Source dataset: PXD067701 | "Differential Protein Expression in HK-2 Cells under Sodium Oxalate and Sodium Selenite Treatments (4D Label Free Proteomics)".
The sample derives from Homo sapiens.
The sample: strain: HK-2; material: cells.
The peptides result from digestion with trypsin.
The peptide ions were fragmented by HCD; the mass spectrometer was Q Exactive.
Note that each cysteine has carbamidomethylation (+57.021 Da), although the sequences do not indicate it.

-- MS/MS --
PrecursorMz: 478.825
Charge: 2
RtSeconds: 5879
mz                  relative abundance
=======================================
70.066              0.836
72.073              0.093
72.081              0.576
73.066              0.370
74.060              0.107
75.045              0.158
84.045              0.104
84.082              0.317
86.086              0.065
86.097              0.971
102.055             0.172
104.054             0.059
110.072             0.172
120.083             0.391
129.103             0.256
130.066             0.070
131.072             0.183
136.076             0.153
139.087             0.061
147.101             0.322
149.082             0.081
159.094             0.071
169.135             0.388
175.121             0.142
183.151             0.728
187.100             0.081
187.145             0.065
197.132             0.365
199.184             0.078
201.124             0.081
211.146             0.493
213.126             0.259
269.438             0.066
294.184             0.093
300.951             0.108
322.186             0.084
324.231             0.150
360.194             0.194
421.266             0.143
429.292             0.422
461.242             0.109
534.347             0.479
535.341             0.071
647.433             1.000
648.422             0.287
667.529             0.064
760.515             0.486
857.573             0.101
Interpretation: VPIIIVFR
Confidence in the match: very high
Competing matches: n/a
Mods: none
Monoisotopic mass: 955.6219 Da
Share of listed intensity explained: 64%
Bond coverage: 7 of 7
Measured neutral mass: 955.635 Da
Specificity: one end was not made by the enzyme
Residues the ladder does not order: none
Annotation: P immonium (70.07); V immonium (72.08); L/I immonium (86.10); F immonium (120.08); a2 (169.14); y1 (175.12); internal PI-CO (183.15); b2 (197.13); internal PI (211.15); y2 (322.19); internal PII (324.23); y3 (421.27); y7++ (429.29); y4 (534.35); y5 (647.43); y6 (760.52); y7 (857.57)